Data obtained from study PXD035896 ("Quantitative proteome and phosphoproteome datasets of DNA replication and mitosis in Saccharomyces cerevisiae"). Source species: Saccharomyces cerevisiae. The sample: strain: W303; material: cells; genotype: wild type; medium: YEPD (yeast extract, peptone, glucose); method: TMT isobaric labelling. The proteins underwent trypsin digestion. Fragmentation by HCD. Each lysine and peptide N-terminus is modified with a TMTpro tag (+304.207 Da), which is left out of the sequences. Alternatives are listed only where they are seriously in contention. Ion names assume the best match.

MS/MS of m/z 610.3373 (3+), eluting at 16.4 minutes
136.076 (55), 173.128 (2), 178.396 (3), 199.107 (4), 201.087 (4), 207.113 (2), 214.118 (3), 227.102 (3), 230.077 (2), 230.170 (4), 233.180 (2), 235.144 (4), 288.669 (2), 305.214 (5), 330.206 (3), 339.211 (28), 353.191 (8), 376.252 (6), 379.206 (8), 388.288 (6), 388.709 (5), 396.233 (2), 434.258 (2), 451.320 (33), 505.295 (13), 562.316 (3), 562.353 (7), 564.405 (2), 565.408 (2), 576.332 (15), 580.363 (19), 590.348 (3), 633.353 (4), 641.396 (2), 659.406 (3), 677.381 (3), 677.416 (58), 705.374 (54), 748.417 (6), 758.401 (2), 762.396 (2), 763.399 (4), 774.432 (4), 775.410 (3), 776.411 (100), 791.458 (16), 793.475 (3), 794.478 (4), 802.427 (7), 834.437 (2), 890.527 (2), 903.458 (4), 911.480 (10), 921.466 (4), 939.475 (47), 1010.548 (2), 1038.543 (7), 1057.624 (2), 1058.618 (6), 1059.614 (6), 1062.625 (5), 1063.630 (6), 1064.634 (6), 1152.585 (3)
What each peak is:
b5	776.411
y3	677.416
immonium Y	136.076
b4	705.374
b6	939.475
y1	451.320
y3^2	339.211
y2	580.363
y4	791.458
b3	576.332
b2	505.295
a6	911.480
y2-H2O	562.353
b7	1038.543
b1	376.252
a5	748.417
whole tag	305.214
PE-CO internal	199.107
EA internal	201.087
y4-NH3	774.432
b6-H2O	921.466
b8	1152.585
VN internal	214.118
y3-H2O	659.406
a4	677.381
PE internal	227.102
y3-H2O^2	330.206
y5	890.527
b5-H2O	758.401
y4^2	396.233
a7	1010.548
Rank 1: AEAEAYVNPEK [0.99]
Modified residues: only the fixed ones; Chemical formula: C69[13C]14H131N15[15N]4O26; Calculated monoisotopic mass: 1827.9864 Da; Share of listed intensity explained: 81%; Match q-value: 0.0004; Protein match: Heat shock protein STI1 (STI1, P15705); Taxon: Saccharomyces cerevisiae; Observed mass: 1827.990 Da; Residues the ladder does not order: none
Looks chimeric with: EQAEASIDNLK/3 at m/z 609.34, with b2 562.316, y2 564.405, b3 633.353, b4 762.396, y4 793.475, y7 1064.634